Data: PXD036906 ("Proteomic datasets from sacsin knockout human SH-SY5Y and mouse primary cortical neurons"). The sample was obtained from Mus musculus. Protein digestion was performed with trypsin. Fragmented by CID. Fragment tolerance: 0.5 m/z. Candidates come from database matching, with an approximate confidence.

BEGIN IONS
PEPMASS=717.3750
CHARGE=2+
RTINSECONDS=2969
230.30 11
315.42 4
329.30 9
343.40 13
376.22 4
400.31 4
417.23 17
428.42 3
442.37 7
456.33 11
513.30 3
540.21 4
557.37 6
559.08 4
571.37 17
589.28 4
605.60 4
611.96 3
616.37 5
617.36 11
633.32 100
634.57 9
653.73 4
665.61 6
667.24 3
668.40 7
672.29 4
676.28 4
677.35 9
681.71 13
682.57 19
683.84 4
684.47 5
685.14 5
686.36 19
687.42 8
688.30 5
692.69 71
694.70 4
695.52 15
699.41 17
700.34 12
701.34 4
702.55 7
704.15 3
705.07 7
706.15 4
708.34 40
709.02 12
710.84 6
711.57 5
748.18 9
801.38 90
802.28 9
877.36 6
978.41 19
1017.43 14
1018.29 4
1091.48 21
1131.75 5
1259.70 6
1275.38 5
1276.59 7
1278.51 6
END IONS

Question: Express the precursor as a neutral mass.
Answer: Computed: 1432.735 Da. Method: (m/z − 1.00728) × 2.

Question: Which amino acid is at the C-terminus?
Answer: Arginine (R)

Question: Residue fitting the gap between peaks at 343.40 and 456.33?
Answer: The distance between the peaks is 112.93, which fits the residue mass of leucine or isoleucine (L/I), 113.08.

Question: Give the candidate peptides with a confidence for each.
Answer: (tmt)-LLTEDSENQR
P(correct): 0.99
Other possibilities: none in contention

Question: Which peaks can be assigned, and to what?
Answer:
343.40  b1
417.23  y3
428.42  a2
456.33  b2
557.37  b3
633.32  y5
668.40  b4-H2O
686.36  b4
687.42  b4 isotope
708.34  precursor-H2O(2+)
748.18  y6
801.38  b5
802.28  b5 isotope
877.36  y7
978.41  y8
1017.43  b7
1018.29  b7 isotope
1091.48  y9
1259.70  b9

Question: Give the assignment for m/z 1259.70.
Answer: The m/z 1259.70 peak is b9, meaning the first 9 residues (LLTEDSENQ), charge 1+.

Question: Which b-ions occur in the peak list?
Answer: b1, b2, b3, b4, b5, b7 and b9.

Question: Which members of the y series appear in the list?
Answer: y3, y5, y6, y7, y8 and y9.